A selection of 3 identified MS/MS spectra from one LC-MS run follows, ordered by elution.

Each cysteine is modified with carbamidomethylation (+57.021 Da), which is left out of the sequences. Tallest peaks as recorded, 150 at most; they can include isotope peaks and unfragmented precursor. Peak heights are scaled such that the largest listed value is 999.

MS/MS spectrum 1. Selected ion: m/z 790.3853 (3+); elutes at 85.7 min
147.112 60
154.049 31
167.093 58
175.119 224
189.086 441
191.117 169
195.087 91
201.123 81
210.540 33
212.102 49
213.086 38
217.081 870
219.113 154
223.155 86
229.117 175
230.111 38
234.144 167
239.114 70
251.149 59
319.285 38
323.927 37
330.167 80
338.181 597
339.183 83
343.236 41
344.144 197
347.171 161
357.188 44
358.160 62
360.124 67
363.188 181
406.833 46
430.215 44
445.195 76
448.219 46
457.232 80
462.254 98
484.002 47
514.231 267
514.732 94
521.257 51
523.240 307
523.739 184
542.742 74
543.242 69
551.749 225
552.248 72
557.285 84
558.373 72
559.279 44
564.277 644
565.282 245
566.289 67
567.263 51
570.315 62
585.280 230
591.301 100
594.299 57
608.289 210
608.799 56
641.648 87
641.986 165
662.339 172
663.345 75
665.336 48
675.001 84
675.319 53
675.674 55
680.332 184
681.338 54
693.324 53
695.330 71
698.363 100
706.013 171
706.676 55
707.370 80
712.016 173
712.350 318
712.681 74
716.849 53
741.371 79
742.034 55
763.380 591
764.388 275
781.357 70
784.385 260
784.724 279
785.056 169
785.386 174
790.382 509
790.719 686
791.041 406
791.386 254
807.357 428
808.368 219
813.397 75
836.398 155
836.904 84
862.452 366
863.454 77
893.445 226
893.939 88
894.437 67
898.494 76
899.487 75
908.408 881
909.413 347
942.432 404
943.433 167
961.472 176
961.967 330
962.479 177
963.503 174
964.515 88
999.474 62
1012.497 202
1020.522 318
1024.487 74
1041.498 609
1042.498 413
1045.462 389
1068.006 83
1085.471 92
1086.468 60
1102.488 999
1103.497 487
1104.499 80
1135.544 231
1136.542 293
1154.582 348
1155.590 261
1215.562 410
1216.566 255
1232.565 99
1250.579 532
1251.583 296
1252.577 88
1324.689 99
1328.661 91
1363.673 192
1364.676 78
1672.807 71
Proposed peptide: FAQTHIDEVIIGHTNEPEYR, probability 0.99
Modified residues: none | Calculated mass: 2368.1448 Da | Bonds covered: 17 of 19 | Stretches of unproven order: F1-A2, P17-E18
Matched peaks: 175.119 -> y1+; 338.181 -> y2+; 564.277 -> y4+; 693.324 -> y5+; 807.357 -> y6+; 908.408 -> y7+; 1045.462 -> y8+; 523.240 -> y8++; 1102.488 -> y9+; 551.749 -> y9++; 1215.562 -> y10+; 608.289 -> y10++; 1328.661 -> y11+; 836.398 -> y14++; 961.472 -> y16++; 675.001 -> y17+++; 219.113 -> b2+; 347.171 -> b3+; 448.219 -> b4+; 585.280 -> b5+; 698.363 -> b6+; 813.397 -> b7+; 942.432 -> b8+; 1041.498 -> b9+; 521.257 -> b9++; 1154.582 -> b10+; 1324.689 -> b12+; 514.231 -> y8-H2O++; 1085.471 -> y9-NH3+; 542.742 -> y9-H2O++; 567.263 -> b5-H2O+; 191.117 -> a2+; 557.285 -> a5+; 784.385 -> prec-H2O+++; 167.093 -> int GH-CO; 195.087 -> int GH; 201.123 -> int ID-CO; 212.102 -> int QT-H2O; 223.155 -> int HI-CO; 229.117 -> int ID; 230.111 -> int QT; 239.114 -> int TH; 251.149 -> int HI; 344.144 -> int DEV; 358.160 -> int IDE; 457.232 -> int IDEV; 339.183 -> y2+ iso1; 514.732 -> y8-H2O++ iso1; 523.739 -> y8++ iso1; 543.242 -> y9-H2O++ iso1; 552.248 -> y9++ iso1; 565.282 -> y4+ iso1; 566.289 -> y4+ iso2; 784.724 -> prec-H2O+++ iso1; 785.056 -> prec-H2O+++ iso2; 785.386 -> prec-H2O+++ iso3; 836.904 -> y14++ iso1; 909.413 -> y7+ iso1; 943.433 -> b8+ iso1; 961.967 -> y16++ iso1; 1042.498 -> b9+ iso1; 1086.468 -> y9-NH3+ iso1; 1103.497 -> y9+ iso1; 1104.499 -> y9+ iso2; 1155.590 -> b10+ iso1; 1216.566 -> y10+ iso1

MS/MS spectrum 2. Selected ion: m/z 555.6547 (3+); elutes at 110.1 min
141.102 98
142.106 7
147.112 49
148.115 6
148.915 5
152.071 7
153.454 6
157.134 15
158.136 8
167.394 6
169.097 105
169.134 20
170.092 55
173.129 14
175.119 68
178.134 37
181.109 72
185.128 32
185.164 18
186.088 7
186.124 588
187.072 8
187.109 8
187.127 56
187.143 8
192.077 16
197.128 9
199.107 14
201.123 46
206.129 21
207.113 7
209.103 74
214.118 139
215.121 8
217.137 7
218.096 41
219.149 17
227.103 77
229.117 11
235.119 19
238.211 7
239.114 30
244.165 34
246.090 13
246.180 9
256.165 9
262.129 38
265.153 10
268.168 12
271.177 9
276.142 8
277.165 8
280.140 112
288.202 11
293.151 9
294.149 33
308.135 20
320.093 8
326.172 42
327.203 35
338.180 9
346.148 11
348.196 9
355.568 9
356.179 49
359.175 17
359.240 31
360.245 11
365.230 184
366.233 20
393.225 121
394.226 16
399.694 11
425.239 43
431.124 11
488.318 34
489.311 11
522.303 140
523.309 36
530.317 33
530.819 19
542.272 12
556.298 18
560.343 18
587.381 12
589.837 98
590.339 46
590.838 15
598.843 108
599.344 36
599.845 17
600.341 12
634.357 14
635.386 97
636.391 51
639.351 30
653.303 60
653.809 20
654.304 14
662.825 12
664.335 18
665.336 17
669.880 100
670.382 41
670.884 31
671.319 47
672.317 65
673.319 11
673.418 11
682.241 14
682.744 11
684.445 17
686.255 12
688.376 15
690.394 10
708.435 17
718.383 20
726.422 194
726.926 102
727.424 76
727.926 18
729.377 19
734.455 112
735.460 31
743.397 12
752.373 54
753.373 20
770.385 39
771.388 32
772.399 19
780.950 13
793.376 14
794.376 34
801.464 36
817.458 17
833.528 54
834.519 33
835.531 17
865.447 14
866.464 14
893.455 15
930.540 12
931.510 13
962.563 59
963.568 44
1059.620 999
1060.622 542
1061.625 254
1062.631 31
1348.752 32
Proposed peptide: NVLAAHPEVVIYALR, probability 0.99
Modified residues: none | Calculated mass: 1663.9410 Da | Bonds covered: 13 of 14 | Organism: Bdellovibrio bacteriovorus | Stretches of unproven order: N1-V2
Matched peaks: 175.119 -> y1+; 288.202 -> y2+; 359.240 -> y3+; 522.303 -> y4+; 635.386 -> y5+; 734.455 -> y6+; 833.528 -> y7+; 962.563 -> y8+; 1059.620 -> y9+; 530.317 -> y9++; 598.843 -> y10++; 634.357 -> y11++; 669.880 -> y12++; 726.422 -> y13++; 214.118 -> b2+; 327.203 -> b3+; 271.177 -> y2-NH3+; 589.837 -> y10-H2O++; 186.124 -> a2+; 157.134 -> int LA-CO; 181.109 -> int AH-CO; 185.128 -> int LA; 199.107 -> int PE-CO; 201.123 -> int EV-CO; 209.103 -> int AH; 227.103 -> int PE; 229.117 -> int EV; 235.119 -> int HP; 256.165 -> int LAA; 280.140 -> int AAH; 326.172 -> int PEV; 393.225 -> int LAAH; 425.239 -> int PEVV; 187.127 -> a2+ iso1; 215.121 -> b2+ iso1; 360.245 -> y3+ iso1; 394.226 -> int LAAH iso1; 523.309 -> y4+ iso1; 530.819 -> y9++ iso1; 590.339 -> y10-H2O++ iso1; 590.838 -> y10-H2O++ iso2; 599.344 -> y10++ iso1; 599.845 -> y10++ iso2; 636.391 -> y5+ iso1; 670.382 -> y12++ iso1; 670.884 -> y12++ iso2; 726.926 -> y13++ iso1; 727.424 -> y13++ iso2; 727.926 -> y13++ iso3; 735.460 -> y6+ iso1; 963.568 -> y8+ iso1; 1060.622 -> y9+ iso1; 1061.625 -> y9+ iso2; 1062.631 -> y9+ iso3

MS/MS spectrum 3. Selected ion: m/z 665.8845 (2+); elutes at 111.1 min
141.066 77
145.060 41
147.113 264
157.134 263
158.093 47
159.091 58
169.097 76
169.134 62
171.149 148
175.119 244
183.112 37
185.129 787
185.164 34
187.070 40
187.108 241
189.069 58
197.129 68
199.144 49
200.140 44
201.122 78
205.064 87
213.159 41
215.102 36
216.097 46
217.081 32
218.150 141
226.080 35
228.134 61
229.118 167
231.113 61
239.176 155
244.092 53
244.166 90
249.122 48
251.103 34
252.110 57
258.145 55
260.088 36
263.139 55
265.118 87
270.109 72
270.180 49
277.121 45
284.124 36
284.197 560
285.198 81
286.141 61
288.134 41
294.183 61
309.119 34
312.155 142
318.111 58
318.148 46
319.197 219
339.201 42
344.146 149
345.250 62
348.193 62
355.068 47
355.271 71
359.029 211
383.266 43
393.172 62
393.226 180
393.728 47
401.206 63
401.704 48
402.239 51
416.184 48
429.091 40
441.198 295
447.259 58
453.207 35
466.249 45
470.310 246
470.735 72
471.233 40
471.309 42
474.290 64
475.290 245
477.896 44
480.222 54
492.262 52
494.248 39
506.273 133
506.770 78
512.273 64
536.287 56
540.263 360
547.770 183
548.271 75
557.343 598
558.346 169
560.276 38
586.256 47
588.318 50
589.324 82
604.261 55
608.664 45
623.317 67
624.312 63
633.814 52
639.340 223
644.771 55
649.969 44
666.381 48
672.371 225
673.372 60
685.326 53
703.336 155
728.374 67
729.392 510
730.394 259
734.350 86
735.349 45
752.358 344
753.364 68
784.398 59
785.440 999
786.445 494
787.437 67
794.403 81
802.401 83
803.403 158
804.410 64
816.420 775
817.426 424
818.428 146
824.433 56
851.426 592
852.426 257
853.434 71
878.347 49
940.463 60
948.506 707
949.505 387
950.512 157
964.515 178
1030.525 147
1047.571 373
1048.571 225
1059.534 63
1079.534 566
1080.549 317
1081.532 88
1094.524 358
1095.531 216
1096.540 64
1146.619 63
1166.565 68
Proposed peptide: LAVVYPVDEVVK, probability 0.99
Modified residues: none | Calculated mass: 1329.7544 Da | Bonds covered: 8 of 11 | Organism: Bdellovibrio bacteriovorus | Stretches of unproven order: L1-A2, P6-V7
Matched peaks: 147.113 -> y1+; 345.250 -> y3+; 474.290 -> y4+; 589.324 -> y5+; 785.440 -> y7+; 393.226 -> y7++; 948.506 -> y8+; 1047.571 -> y9+; 185.129 -> b2+; 284.197 -> b3+; 383.266 -> b4+; 157.134 -> a2+; 355.271 -> a4+; 270.180 -> int AVV; 312.155 -> int PVD; 344.146 -> int VDE; 441.198 -> int PVDE; 540.263 -> int PVDEV; 639.340 -> int PVDEVV; 285.198 -> b3+ iso1; 393.728 -> y7++ iso1; 786.445 -> y7+ iso1; 949.505 -> y8+ iso1; 950.512 -> y8+ iso2; 1048.571 -> y9+ iso1
Apparently also in the isolation window: DGILHSEVIDVSGDSPVVR (3+), giving 175.119 -> y1+; 286.141 -> b3+; 470.310 -> y4+; 557.343 -> y5+; 623.317 -> b6+; 672.371 -> y6+; 729.392 -> y7+; 752.358 -> b7+; 816.420 -> y8+; 851.426 -> b8+; 964.515 -> b9+; 1079.534 -> b10+

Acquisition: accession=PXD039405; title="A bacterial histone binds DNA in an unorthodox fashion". The sample: organism: Bdellovibrio bacteriovorus; material: cells; extract: whole cell extract; method: Q Exactive, HCD, 120 min gradient. Proteins were cut into peptides with trypsin. The experiment used HCD for fragmentation.